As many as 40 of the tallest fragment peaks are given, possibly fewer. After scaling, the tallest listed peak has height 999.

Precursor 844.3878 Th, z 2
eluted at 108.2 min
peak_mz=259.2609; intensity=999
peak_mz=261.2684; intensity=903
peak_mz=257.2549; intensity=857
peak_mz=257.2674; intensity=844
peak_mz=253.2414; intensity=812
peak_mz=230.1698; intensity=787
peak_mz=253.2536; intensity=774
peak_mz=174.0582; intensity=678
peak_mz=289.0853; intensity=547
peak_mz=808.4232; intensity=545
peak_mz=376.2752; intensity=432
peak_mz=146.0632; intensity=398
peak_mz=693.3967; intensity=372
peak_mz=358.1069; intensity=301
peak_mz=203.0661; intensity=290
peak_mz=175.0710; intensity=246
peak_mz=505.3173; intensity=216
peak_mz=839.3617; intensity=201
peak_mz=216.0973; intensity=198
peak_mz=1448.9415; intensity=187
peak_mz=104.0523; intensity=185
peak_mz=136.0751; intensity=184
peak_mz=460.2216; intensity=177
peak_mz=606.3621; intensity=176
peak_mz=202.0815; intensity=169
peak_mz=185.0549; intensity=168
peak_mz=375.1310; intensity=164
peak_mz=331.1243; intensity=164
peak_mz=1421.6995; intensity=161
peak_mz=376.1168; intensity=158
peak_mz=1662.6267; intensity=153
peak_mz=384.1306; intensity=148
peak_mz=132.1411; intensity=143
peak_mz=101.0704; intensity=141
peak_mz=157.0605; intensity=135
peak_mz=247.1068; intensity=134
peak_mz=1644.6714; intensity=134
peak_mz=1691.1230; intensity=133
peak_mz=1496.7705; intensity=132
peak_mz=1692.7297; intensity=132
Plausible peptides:
#1 [Acetyl]-MDSQYNVDSTEK[TMT6plex], probability 99%
Share of listed intensity explained: 39% | Bond coverage: 8 of 11 | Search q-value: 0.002 | Protein match: MARVEL domain-containing protein (MGAL_10B032406, A0A8B6BF41) | Residues: 1-12 | Species: Mytilus galloprovincialis | Measured neutral mass: 1686.761 Da | Stretches of unproven order: Q4-V7
Ion assignments:
- 376.2752: y1
- 505.3173: y2
- 606.3621: y3
- 693.3967: y4
- 808.4232: y5
- 174.0582: b1
- 289.0853: b2
- 376.1168: b3
- 358.1069: b3-H2O
- 146.0632: a1
- 331.1243: DSQ internal
- 101.0704: Imm-Q
- 104.0523: Imm-M
- 136.0751: Imm-Y
- 230.1698: intact tag

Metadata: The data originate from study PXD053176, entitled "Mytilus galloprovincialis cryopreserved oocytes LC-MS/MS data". Sample from Mytilus galloprovincialis. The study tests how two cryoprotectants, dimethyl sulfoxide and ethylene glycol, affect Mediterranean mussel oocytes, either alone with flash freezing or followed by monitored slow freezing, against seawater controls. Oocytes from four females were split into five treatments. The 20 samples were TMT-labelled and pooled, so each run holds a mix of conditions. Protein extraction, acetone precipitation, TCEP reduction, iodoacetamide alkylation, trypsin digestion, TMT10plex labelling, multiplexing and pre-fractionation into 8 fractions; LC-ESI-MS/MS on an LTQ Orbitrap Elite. The sample: material: oocytes; multiplexed conditions: seawater control, DMSO 1.5 M, ethylene glycol 1.5 M, each cryoprotectant with flash freezing or monitored slow freezing; fraction: 1. Digestion of the proteins employed trypsin. Instrument: LTQ Orbitrap Elite.